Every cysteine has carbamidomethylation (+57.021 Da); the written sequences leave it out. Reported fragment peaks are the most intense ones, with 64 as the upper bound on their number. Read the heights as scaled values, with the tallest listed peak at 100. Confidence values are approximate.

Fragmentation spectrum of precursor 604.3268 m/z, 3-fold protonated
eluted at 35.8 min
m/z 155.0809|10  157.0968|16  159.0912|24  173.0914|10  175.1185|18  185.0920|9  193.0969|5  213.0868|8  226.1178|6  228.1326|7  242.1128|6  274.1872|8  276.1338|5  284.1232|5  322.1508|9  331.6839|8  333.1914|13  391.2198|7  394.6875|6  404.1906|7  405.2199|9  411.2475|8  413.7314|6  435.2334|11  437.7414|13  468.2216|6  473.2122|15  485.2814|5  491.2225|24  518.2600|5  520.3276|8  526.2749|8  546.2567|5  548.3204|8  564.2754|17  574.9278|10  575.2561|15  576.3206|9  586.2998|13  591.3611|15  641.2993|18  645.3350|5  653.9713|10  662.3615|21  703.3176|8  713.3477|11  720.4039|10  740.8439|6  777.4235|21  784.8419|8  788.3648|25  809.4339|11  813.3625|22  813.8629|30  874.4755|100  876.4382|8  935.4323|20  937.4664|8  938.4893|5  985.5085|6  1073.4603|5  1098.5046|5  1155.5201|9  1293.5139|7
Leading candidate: PSHILNFQPGEAFVVR
Reliability: 0.99
Mods: none | Elemental formula: C84H127N23O22 | Theoretical neutral mass: 1809.9526 Da | Matched intensity: 40% | Bonds covered: 13 of 15 | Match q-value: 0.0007 | Order not fixed by the main ion series: P1-S2, F13-V14
Peak labels:
157.10,a2
175.12,y1
185.09,b2
274.19,y2
284.12,internal PGE
322.15,b3
331.68,b6(2+)
405.22,b7(2+)
435.23,b4
437.74,y8(2+)
520.33,y4
548.32,b5
591.36,y5
645.34,b6-NH3
662.36,b6
720.40,y6
777.42,y7
809.43,b7
874.48,y8
985.51,y9-NH3

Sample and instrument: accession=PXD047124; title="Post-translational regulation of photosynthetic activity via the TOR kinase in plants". The sample was sourced from Nicotiana benthamiana. Digested with trypsin. Mass spectrometer: Q Exactive. Fragmentation method: HCD.